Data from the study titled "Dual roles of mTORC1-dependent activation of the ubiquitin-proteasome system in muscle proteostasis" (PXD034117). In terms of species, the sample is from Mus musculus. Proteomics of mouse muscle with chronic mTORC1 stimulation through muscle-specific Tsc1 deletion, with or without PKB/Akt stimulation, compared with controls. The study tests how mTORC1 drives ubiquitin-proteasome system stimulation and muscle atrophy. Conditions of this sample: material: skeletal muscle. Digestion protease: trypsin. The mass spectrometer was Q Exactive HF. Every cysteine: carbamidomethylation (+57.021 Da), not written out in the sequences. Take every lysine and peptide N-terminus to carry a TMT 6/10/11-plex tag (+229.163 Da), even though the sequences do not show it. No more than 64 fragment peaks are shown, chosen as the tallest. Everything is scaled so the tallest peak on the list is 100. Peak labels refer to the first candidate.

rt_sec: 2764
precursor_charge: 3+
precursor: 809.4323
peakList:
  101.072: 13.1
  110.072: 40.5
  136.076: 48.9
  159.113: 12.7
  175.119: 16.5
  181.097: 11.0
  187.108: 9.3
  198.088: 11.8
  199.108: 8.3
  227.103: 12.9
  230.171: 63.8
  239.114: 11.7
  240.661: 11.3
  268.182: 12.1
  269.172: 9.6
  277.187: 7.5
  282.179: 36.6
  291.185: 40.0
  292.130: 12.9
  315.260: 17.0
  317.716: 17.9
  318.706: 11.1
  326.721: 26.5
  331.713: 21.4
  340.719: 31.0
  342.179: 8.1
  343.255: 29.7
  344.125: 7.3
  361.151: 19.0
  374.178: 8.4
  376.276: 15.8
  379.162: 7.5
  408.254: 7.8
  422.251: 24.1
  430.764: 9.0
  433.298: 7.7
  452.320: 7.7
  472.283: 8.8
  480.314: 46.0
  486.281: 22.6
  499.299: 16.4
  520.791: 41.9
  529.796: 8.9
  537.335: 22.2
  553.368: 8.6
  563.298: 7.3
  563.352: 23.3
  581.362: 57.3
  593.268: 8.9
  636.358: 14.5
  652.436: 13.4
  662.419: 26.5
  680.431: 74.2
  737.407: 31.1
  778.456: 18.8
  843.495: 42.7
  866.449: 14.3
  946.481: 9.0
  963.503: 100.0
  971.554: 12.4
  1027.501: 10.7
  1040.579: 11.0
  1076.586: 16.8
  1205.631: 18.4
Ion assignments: 175.119 [y1 +R], 563.298 [y4 +QM[Oxidation]L], 1027.501 [y8], 343.255 [b1 +L], 480.314 [b2 +H], 240.661 [b2^2], 581.362 [b3 +T], 291.185 [b3^2], 680.431 [b4 +V], 340.719 [b4^2], 843.495 [b5 +Y], 422.251 [b5^2], 971.554 [b6 +Q], 486.281 [b6^2], 529.796 [b7^2 +S], 499.299 [y4-CH4SO], 636.358 [y5-CH4SO], 737.407 [y6-CH4SO], 866.449 [y7-CH4SO], 963.503 [y8-CH4SO], 1076.586 [y9-CH4SO], 1205.631 [y10-CH4SO], 563.352 [b3-H2O], 282.179 [b3-H2O^2], 662.419 [b4-H2O], 331.713 [b4-H2O^2], 1040.579 [b7-H2O], 520.791 [b7-H2O^2], 315.260 [a1], 452.320 [a2], 553.368 [a3], 652.436 [a4], 159.113 [internal SV-CO], 187.108 [internal SV], 199.108 [internal PE-CO], 227.103 [internal PE], 239.114 [internal HT], 292.130 [internal YQ], 361.151 [internal YQS-H2O], 379.162 [internal YQS], 593.268 [internal PETHQ], 101.072 [imm. Q], 110.072 [imm. H], 136.076 [imm. Y], 230.171 [tag ion]
Sequence: LHTVYQSVELPETHQM[Oxidation]LR (high, 99%)
PTMs: oxidation on M16
Calculated monoisotopic mass: 2425.2627 Da
Mass error: +5.1 ppm
Backbone bonds with an ion: 10 of 17
Protein: Short-chain specific acyl-CoA dehydrogenase, mitochondrial (Acads, Q07417)
Organism: Mus musculus
Neutral mass: 2425.275 Da